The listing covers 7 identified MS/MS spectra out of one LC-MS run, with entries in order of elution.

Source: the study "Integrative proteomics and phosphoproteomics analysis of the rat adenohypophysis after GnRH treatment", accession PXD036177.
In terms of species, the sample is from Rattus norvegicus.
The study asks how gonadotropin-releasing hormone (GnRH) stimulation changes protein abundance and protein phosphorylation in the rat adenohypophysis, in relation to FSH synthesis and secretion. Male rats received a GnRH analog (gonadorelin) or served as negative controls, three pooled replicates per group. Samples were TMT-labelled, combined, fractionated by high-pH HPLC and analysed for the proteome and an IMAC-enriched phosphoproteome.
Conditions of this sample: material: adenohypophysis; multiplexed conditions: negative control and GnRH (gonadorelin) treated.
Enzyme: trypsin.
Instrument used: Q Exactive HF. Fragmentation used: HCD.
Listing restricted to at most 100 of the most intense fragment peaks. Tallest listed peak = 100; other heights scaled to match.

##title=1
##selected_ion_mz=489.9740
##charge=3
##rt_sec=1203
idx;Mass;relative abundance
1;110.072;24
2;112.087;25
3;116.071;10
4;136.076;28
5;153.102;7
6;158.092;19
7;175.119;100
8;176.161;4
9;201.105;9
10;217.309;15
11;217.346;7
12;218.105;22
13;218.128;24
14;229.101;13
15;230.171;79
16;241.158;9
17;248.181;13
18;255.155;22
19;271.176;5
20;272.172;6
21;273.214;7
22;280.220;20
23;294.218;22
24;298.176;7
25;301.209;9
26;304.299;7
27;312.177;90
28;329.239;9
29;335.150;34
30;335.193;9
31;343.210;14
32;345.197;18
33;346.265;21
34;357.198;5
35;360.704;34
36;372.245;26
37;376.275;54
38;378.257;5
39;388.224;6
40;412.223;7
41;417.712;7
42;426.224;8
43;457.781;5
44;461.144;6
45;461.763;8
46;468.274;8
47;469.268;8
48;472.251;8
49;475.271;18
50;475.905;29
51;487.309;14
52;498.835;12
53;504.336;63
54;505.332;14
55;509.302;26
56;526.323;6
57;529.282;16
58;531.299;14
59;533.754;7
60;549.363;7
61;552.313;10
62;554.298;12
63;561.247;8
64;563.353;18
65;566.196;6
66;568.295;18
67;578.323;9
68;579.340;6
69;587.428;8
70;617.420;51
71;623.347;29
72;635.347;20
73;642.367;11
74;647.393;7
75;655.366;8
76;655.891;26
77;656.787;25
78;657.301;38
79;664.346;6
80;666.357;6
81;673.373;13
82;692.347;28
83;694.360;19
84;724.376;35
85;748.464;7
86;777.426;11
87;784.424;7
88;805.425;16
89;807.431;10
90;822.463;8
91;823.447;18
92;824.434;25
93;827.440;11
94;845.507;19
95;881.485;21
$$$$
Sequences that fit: {"[+229.1629]-K[+229.1629]PALQEPAR": "90%"}
Mass error: +1.8 ppm; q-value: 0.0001; Taxon: Rattus norvegicus; Residues the ladder does not order: L4-Q5, P7-A8
Assignments: 112.087 (imm(R-NH3)), 158.092 (y(1)-NH3), 175.119 (y(1)), 230.171 (cleaved tag), 294.218 (b(1)++), 343.210 (y(3)), 357.198 (y(6)++), 378.257 (b(3)++), 472.251 (y(4)), 498.835 (b(5)++), 563.353 (b(6)++), 587.428 (b(1)), 647.393 (b(8)++), 784.424 (y(7)), 881.485 (y(8))

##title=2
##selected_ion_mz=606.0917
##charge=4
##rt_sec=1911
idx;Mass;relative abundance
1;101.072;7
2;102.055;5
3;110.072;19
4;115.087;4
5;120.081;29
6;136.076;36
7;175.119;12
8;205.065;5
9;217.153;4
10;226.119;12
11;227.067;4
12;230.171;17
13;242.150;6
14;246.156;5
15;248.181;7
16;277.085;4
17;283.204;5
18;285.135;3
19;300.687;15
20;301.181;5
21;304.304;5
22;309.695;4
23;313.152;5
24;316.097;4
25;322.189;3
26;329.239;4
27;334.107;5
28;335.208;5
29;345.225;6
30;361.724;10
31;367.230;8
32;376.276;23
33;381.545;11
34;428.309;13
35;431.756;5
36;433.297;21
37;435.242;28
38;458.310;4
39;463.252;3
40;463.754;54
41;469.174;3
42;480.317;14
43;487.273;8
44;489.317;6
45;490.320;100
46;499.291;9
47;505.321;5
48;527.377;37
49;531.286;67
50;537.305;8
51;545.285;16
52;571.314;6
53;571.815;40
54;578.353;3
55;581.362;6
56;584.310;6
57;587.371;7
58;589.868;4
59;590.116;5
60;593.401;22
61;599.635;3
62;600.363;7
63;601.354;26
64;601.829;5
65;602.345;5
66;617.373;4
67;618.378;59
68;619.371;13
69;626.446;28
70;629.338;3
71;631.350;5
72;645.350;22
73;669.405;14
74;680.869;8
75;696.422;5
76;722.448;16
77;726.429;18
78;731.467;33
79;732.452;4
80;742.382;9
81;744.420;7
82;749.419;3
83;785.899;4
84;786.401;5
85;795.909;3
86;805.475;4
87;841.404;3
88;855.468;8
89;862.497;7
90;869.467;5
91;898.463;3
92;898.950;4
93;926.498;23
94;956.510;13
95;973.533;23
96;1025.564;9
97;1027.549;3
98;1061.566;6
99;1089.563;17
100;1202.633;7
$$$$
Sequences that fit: {"[+229.1629]-VVVVPQSPEFHPGGHTVIHR": "90%"}
Mass error: +4.0 ppm; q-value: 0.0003; Taxon: Rattus norvegicus; Residues the ladder does not order: P5-Q6, P8-E9, F10-H11, P12-H19
Assignments: 101.072 (imm(Q)), 102.055 (imm(E)), 110.072 (imm(H)), 120.081 (imm(F)), 175.119 (y(1)), 230.171 (cleaved tag), 329.239 (b(1)), 428.309 (b(2)), 487.273 (y(9)++), 527.377 (b(3)), 601.829 (precursor-NH3++++), 626.446 (b(4)), 629.338 (y(11)++), 742.382 (y(13)++), 744.420 (y(6)-H2O), 785.899 (y(14)++), 786.401 (y(14)++ 13C), 898.463 (y(16)++), 956.510 (y(9)-NH3), 973.533 (y(9))

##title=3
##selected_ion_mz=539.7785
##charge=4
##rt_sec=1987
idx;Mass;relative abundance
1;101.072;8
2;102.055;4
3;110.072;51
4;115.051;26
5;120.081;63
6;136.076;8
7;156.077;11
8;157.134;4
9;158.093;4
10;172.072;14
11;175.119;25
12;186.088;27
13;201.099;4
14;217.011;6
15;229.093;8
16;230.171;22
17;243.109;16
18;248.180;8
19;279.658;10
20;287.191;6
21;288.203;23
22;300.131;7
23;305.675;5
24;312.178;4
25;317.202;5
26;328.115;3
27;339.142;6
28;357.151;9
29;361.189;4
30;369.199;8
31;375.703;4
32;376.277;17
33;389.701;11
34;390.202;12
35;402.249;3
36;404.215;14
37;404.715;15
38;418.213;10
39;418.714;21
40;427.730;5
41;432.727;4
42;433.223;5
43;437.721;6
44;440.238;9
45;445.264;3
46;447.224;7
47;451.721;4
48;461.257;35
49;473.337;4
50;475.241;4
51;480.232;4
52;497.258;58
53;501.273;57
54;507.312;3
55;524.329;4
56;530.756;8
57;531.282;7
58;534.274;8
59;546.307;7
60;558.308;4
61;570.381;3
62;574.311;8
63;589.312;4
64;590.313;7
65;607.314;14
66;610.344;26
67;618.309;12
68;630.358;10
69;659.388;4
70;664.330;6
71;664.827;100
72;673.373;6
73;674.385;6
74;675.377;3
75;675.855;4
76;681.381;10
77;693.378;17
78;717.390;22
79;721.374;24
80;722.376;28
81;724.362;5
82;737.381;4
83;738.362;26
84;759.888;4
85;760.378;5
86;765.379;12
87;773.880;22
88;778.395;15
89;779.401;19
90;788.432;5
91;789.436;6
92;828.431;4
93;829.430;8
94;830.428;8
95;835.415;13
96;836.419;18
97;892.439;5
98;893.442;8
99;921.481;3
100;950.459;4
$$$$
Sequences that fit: {"[+229.1629]-AGRPGFADPDDFALGAGHR": "99%"}
Mass error: +4.0 ppm; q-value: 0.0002; Taxon: Rattus norvegicus; Residues the ladder does not order: A1-D8, P9-D10
Assignments: 110.072 (imm(H)), 120.081 (imm(F)), 158.093 (y(1)-NH3), 175.119 (y(1)), 186.088 (int. GAG), 230.171 (cleaved tag), 305.675 (y(6)++), 312.178 (y(2)), 328.115 (int. DPD), 369.199 (y(3)), 440.238 (y(4)), 447.224 (int. DFAL), 480.232 (y(5)-NH3), 497.258 (y(5)), 501.273 (b(8)++), 607.314 (b(10)++), 610.344 (y(6)), 664.827 (b(11)++), 681.381 (y(7)), 738.362 (b(12)++), 773.880 (b(13)++), 830.428 (b(14)++)

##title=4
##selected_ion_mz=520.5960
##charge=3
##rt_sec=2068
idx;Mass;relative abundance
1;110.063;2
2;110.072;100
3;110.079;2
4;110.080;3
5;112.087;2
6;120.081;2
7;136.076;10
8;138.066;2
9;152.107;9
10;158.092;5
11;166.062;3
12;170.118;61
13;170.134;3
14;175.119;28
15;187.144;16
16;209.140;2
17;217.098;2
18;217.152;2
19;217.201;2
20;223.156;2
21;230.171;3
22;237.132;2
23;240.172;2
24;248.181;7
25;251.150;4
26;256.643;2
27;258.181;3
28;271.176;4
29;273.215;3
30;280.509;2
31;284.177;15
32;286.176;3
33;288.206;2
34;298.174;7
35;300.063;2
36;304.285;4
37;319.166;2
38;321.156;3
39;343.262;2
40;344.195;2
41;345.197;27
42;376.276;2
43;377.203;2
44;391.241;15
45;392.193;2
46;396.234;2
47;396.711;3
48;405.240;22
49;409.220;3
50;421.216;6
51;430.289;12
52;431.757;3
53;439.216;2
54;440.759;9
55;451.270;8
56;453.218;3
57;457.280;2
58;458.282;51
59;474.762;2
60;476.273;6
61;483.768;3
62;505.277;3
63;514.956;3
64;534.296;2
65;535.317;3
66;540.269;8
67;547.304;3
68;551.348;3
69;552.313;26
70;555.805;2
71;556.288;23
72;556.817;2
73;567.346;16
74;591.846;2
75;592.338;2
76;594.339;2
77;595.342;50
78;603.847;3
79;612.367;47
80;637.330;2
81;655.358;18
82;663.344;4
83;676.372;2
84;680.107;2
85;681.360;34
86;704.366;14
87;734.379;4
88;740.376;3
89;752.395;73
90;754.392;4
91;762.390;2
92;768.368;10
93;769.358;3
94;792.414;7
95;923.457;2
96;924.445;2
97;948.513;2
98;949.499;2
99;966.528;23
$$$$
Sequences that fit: {"[+229.1629]-M[+15.9949]YPMHVFAYR": "99%"}
Mass error: +2.2 ppm; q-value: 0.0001; Taxon: Rattus norvegicus; Residues the ladder does not order: A8-Y9
Assignments: 110.072 (imm(H)), 112.087 (imm(R-NH3)), 120.081 (imm(F)), 136.076 (imm(Y)), 158.092 (y(1)-NH3), 175.119 (y(1)), 230.171 (cleaved tag), 321.156 (y(2)-NH3), 377.203 (b(1)), 392.193 (y(3)-NH3), 396.711 (y(6)++), 409.220 (y(3)), 453.218 (b(5)++), 476.273 (b(2)-CH4SO), 540.269 (b(2)), 556.288 (y(4)), 637.330 (b(3)), 655.358 (y(5)), 704.366 (b(4)-CH4SO), 768.368 (b(4)), 792.414 (y(6)), 923.457 (y(7))

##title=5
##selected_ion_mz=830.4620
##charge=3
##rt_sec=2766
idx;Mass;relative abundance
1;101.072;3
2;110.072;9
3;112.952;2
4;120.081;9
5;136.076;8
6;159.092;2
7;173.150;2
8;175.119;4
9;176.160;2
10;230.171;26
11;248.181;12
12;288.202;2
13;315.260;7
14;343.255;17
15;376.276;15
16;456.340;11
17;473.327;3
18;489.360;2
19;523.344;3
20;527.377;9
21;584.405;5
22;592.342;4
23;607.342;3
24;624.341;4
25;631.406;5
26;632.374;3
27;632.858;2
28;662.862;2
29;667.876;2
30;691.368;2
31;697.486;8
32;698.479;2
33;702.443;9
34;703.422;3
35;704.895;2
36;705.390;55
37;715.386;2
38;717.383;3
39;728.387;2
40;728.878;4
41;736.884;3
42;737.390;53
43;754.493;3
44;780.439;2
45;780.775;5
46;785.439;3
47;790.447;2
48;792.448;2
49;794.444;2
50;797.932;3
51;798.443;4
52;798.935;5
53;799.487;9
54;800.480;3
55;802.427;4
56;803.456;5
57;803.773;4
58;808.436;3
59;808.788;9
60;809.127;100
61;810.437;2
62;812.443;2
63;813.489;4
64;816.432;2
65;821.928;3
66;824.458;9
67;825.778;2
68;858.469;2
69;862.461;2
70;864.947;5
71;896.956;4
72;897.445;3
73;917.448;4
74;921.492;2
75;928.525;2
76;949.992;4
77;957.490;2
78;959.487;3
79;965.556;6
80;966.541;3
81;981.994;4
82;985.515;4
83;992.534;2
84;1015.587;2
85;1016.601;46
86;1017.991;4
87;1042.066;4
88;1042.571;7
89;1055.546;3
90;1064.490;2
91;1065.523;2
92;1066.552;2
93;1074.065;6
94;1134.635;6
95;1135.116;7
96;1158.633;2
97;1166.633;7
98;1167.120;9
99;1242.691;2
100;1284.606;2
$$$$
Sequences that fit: {"[+229.1629]-ILAGLGFDPEM[+15.9949]QNRPTQK[+229.1629]": "99%"}
Mass error: +5.1 ppm; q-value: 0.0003; Residues the ladder does not order: F7-D8, P9-E10, M11-R14, P15-Q17
Assignments: 101.072 (imm(Q)), 120.081 (imm(F)), 230.171 (cleaved tag), 315.260 (a(1)), 343.255 (b(1)), 376.276 (y(1)), 456.340 (b(2)), 527.377 (b(3)), 584.405 (b(4)), 592.342 (y(8)-CH4SO++), 624.341 (y(8)++), 697.486 (b(5)), 702.443 (y(4)), 705.390 (y(10)-CH4SO++), 728.387 (y(10)-H2O++), 728.878 (y(10)-NH3++), 737.390 (y(10)++), 754.493 (b(6)), 809.127 (precursor-CH4SO+++), 824.458 (precursor-H2O+++), 864.947 (y(13)-CH4SO++), 896.956 (y(13)++), 981.994 (y(15)++), 1016.601 (b(8)), 1042.066 (y(17)-CH4SO++), 1042.571 (y(17)-CH4SO++ 13C), 1074.065 (y(17)++), 1242.691 (b(10))

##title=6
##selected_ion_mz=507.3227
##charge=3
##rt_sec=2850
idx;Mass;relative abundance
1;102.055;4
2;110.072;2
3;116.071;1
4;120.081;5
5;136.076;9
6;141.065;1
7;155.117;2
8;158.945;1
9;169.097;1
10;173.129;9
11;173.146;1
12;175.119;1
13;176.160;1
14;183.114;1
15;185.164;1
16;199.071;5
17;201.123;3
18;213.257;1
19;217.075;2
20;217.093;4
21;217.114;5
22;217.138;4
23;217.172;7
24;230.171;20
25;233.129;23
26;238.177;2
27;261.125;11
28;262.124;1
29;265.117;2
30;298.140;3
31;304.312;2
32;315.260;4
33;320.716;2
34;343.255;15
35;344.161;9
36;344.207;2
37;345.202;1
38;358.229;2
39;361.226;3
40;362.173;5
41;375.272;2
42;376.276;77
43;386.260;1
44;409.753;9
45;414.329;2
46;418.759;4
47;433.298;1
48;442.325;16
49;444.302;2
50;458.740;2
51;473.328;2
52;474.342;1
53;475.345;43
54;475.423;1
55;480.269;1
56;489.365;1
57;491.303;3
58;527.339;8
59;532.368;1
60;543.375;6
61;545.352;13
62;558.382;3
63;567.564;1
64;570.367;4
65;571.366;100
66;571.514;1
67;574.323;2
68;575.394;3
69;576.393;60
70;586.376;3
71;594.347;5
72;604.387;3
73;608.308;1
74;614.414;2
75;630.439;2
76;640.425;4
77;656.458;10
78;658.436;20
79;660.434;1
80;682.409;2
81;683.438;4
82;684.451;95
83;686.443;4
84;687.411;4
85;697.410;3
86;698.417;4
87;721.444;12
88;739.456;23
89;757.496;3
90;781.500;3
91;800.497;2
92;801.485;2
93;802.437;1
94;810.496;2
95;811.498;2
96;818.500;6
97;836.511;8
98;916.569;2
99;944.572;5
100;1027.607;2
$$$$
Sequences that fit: {"[+229.1629]-LVELPYTVK[+229.1629]": "99%"}
Mass error: +2.3 ppm; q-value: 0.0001; Taxon: Rattus norvegicus; Residues the ladder does not order: none
Assignments: 102.055 (imm(E)), 136.076 (imm(Y)), 173.129 (int. TV-CO), 183.114 (int. TV-H2O), 201.123 (int. TV), 230.171 (cleaved tag), 233.129 (int. PY-CO), 238.177 (y(2)++), 261.125 (int. PY), 265.117 (int. YT), 315.260 (a(1)), 343.255 (b(1)), 344.161 (int. PYT-H2O), 361.226 (y(4)-H2O++), 362.173 (int. PYT), 376.276 (y(1)), 409.753 (y(5)-H2O++), 414.329 (a(2)), 418.759 (y(5)++), 442.325 (b(2)), 475.345 (y(2)), 543.375 (a(3)), 558.382 (y(3)-H2O), 571.366 (b(3)), 576.393 (y(3)), 656.458 (a(4)), 684.451 (b(4)), 721.444 (y(4)-H2O), 739.456 (y(4)), 781.500 (b(5)), 818.500 (y(5)-H2O), 836.511 (y(5)), 916.569 (a(6)), 944.572 (b(6)), 1027.607 (b(7)-H2O)

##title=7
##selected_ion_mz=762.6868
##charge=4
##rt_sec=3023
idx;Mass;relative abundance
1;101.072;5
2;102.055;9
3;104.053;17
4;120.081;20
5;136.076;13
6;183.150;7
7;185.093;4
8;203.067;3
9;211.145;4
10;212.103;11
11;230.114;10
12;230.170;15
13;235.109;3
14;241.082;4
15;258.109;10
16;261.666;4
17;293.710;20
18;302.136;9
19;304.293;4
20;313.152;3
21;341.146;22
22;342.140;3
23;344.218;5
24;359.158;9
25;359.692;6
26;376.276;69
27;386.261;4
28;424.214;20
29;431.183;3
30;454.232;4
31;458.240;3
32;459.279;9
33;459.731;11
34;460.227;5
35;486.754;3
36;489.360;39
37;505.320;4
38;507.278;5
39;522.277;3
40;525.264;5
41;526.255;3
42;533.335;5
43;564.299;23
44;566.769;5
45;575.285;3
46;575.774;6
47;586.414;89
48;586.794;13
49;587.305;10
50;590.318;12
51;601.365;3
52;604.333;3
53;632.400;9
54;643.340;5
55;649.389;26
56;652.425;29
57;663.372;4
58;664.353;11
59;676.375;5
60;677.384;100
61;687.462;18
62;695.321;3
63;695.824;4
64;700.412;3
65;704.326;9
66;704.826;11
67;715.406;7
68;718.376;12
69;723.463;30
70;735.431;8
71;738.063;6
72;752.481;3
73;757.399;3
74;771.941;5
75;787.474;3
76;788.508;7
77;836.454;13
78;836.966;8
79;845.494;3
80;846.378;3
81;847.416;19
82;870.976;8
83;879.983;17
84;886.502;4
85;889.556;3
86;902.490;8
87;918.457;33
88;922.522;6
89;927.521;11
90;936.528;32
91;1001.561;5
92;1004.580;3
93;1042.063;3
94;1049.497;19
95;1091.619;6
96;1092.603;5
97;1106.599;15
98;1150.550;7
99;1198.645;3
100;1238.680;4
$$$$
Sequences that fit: {"[+229.1629]-ELDLEENK[+229.1629]LESLPNEIAYLK[+229.1629]": "99%"}
Mass error: +4.4 ppm; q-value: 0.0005; Taxon: Rattus norvegicus; Residues the ladder does not order: E1-L4, E5-K8, P13-N14
Assignments: 102.055 (imm(E)), 136.076 (imm(Y)), 230.170 (cleaved tag), 341.146 (int. PNE), 376.276 (y(1)), 454.232 (int. LPNE), 489.360 (y(2)), 652.425 (y(3)), 700.412 (b(4)), 715.406 (b(8)++), 723.463 (y(4)), 771.941 (b(9)++), 836.454 (b(10)++), 870.976 (b(11)-H2O++), 879.983 (b(11)++), 927.521 (b(12)-H2O++), 936.528 (b(12)++), 1042.063 (b(14)++), 1106.599 (b(15)++), 1198.645 (b(17)++)